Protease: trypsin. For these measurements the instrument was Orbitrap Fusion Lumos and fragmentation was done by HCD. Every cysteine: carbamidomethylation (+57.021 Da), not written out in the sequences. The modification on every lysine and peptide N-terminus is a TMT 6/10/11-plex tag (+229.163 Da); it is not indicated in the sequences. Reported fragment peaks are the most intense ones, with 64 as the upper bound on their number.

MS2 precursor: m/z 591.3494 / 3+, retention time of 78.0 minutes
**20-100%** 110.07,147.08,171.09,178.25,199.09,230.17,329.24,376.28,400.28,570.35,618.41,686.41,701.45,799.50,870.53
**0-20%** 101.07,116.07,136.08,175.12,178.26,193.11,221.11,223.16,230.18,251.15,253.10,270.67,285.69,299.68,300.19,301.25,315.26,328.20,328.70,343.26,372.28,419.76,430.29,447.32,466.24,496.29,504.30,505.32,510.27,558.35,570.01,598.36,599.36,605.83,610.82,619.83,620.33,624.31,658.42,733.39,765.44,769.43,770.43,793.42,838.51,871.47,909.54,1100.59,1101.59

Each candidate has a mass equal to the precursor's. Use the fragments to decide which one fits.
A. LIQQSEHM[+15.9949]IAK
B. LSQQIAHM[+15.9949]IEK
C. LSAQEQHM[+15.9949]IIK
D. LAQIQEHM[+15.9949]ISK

Option: B; peptide: LSQQIAHM[+15.9949]IEK.

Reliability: 99%
Ions assigned: 110.07 (imm H), 230.17 (cleaved tag), 686.41 (b4), 701.45 (y4-64), 870.53 (b6), 618.41 (y3), 376.28 (y1), 799.50 (b5), 505.32 (y2), 558.35 (b3), 838.51 (y5-64), 343.26 (b1), 430.29 (b2), 504.30 (b7^2+), 909.54 (y6-64), 658.42 (a4), 101.07 (imm Q), 315.26 (a1), 570.01 (parent-64^3+), 765.44 (y4)